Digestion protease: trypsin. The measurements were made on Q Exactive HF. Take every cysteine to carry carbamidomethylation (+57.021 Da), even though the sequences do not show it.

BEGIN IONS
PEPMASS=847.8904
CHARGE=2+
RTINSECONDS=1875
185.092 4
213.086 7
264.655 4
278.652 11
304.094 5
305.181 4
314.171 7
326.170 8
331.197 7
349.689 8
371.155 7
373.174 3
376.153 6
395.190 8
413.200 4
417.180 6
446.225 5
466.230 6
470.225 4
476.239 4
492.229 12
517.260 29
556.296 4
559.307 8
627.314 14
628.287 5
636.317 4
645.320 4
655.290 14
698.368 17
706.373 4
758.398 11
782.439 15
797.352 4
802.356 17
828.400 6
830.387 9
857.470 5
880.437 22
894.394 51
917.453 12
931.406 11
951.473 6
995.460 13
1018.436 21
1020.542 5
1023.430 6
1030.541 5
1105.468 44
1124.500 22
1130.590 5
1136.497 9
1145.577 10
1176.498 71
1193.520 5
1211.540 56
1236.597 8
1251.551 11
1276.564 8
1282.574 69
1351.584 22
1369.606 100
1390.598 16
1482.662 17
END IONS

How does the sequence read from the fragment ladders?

With a charge of 2+, the precursor at m/z 847.8904 amounts to 1693.766 Da as a neutral molecule.

y ions in order from the C-terminus, measured from water plus a proton (19.018):
y? 331.197: +312.179 = an unassigned stretch
y? 446.225: +115.028 = D
y? 559.307: +113.082 = L/I
y? 706.373: +147.066 = F
y? 880.437: +174.064 = a gap consistent with S + S
y? 995.460: +115.023 = D
y? 1124.500: +129.040 = E
y? 1211.540: +87.040 = S
y? 1282.574: +71.034 = A
y? 1369.606: +87.032 = S
From the end of the y ladder to the whole peptide (MH+): 325.17 = an unassigned stretch

b series | from N-terminus | start H+ (1.007):
b2 213.086: +212.079 = perhaps D + P (order unknown)
b3 326.170: +113.084 = L/I
b4 413.200: +87.030 = S

Result: [212.079]LSASED[174.064]FLD[312.179], incomplete where a mass is shown. Mass does not tell L from I, so L stands for either.

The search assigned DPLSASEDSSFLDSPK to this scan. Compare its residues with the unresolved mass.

DP accounts for the 212.079 gap (calc. 212.080).
SS accounts for the 174.064 gap (calc. 174.064).
SPK accounts for the 312.179 gap (calc. 312.180).
Its calculated mass is 1693.768 Da, and the precursor gives 1693.766.

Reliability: 99%
Ions assigned:
- 185.092: a2
- 213.086: b2
- 314.171: y3-NH3
- 326.170: b3
- 331.197: y3
- 395.190: b4-H2O
- 413.200: b4
- 446.225: y4
- 466.230: b5-H2O
- 559.307: y5
- 706.373: y6
- 880.437: y8
- 995.460: y9
- 1124.500: y10
- 1193.520: y11-H2O
- 1211.540: y11
- 1282.574: y12
- 1351.584: y13-H2O
- 1369.606: y13